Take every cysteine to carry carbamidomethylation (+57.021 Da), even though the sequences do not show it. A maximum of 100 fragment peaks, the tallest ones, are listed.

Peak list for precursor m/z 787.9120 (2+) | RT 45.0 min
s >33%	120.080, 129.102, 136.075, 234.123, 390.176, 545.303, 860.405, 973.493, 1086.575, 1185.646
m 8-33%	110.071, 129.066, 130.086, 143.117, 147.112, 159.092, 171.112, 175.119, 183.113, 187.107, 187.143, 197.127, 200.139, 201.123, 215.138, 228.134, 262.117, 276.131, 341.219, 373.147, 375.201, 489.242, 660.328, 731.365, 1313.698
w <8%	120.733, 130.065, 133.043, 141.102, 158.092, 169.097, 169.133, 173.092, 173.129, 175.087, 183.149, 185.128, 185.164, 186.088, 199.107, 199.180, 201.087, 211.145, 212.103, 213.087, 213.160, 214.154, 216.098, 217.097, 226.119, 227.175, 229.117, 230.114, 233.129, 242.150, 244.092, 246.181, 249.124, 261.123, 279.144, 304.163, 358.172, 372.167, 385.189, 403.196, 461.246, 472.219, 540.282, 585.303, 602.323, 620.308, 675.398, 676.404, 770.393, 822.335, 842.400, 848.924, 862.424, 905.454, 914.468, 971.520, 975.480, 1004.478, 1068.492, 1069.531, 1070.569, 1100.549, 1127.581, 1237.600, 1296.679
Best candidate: NFQVLIEADGLAER
Probability correct: 99%
Modifications: none | Formula: C69H111N19O23 | Calculated mass: 1573.8100 Da | Error: -0.4 ppm | Matched intensity: 65% | Backbone bonds with an ion: 11 of 13 | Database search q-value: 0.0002 | Neutral mass: 1573.809 Da
Fragment ions: y1 = 175.12; y2 = 304.16; y3 = 375.20; y5 = 545.30; y6 = 660.33; y7 = 731.37; y8 = 860.41; y9 = 973.49; y10 = 1086.58; y11 = 1185.65; y12 = 1313.70; b2 = 262.12; b3 = 390.18; b4 = 489.24; b5 = 602.32; y1-NH3 = 158.09; y3-NH3 = 358.17; y8-H2O = 842.40; y12-NH3 = 1296.68; b3-H2O = 372.17; b3-NH3 = 373.15; b4-NH3 = 472.22; b5-NH3 = 585.30; b10-H2O = 1069.53; a2 = 234.12; a4 = 461.25; int. GL-CO = 143.12; int. GL = 171.11; int. EA-CO = 173.09; int. LA = 185.13; int. VL-CO = 185.16; int. LI-CO = 199.18; int. QV-CO = 200.14; int. EA = 201.09; int. VL = 213.16; int. LI = 227.18; int. QV = 228.13; int. GLA = 242.15; int. ADG = 244.09; int. FQ = 276.13; int. QVL = 341.22; immonium F = 120.08

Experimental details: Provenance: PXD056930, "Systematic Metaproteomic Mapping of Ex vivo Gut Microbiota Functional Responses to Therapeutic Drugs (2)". Conditions of this sample: organism: human gut metagenome; material: feces (ex vivo cultured gut microbiota). Enzyme used for proteolysis: trypsin. Which instrument and fragmentation? Orbitrap Exploris 480 and HCD.